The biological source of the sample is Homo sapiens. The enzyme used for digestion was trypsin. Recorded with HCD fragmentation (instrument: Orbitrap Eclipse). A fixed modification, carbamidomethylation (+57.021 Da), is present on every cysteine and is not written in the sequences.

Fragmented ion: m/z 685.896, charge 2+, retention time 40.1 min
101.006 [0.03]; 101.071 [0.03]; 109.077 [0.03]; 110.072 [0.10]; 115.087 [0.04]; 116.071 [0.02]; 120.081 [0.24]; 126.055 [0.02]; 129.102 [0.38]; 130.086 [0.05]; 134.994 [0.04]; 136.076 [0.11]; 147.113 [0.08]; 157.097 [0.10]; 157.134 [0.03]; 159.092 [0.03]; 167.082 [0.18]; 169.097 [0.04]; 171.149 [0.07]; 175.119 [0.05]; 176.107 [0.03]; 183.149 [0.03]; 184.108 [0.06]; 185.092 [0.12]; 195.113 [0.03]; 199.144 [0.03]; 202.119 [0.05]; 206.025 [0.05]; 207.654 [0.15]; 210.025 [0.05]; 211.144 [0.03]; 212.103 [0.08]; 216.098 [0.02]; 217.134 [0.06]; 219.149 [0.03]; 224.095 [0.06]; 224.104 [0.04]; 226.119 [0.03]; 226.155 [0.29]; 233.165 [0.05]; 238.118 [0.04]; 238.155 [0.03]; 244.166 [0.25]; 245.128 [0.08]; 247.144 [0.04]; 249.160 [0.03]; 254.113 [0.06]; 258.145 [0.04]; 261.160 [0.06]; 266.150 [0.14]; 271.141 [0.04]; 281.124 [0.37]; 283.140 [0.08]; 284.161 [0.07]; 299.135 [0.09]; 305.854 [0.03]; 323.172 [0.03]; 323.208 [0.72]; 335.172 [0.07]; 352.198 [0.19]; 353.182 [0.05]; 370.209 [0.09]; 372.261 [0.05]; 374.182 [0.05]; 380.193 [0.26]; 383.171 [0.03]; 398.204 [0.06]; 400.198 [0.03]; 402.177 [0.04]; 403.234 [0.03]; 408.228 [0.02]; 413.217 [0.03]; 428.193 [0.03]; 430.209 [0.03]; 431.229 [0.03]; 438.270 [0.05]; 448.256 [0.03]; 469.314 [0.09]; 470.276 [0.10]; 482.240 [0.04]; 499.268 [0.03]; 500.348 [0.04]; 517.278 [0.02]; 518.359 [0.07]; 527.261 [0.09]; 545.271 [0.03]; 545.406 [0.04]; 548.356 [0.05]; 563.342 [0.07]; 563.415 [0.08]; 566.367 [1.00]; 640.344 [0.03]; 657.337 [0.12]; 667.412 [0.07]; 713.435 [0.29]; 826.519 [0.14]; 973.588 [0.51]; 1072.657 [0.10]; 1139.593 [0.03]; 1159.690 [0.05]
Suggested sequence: GGPSVFIFPPKPK
Assignment confidence: tentative
Close rivals: GGPSVFLFPPKPK, tentative
Fragment ions (best match):
- 120.081: imm F
- 129.102: y1-H2O
- 130.086: y1-NH3
- 147.113: y1
- 157.097: internal PS-CO
- 167.082: internal PS-H2O
- 184.108: a3
- 185.092: internal PS
- 195.113: internal PP
- 212.103: b3
- 217.134: internal FP-CO
- 219.149: internal VF-CO
- 226.155: y2-H2O
- 233.165: internal FI-CO
- 244.166: y2
- 245.128: internal FP
- 247.144: internal VF
- 261.160: internal FI
- 266.150: internal PSV-H2O
- 271.141: a4
- 281.124: b4-H2O
- 284.161: internal PSV
- 299.135: b4
- 323.208: internal PPK
- 370.209: a5
- 372.261: y3
- 380.193: b5-H2O
- 398.204: b5
- 408.228: internal FIF
- 431.229: internal PSVF
- 469.314: y4
- 470.276: internal FPPK
- 517.278: a6
- 527.261: b6-H2O
- 545.271: b6
- 566.367: y5
- 640.344: b7-H2O
- 713.435: y6
- 826.519: y7
- 973.588: y8
- 1072.657: y9
- 1159.690: y10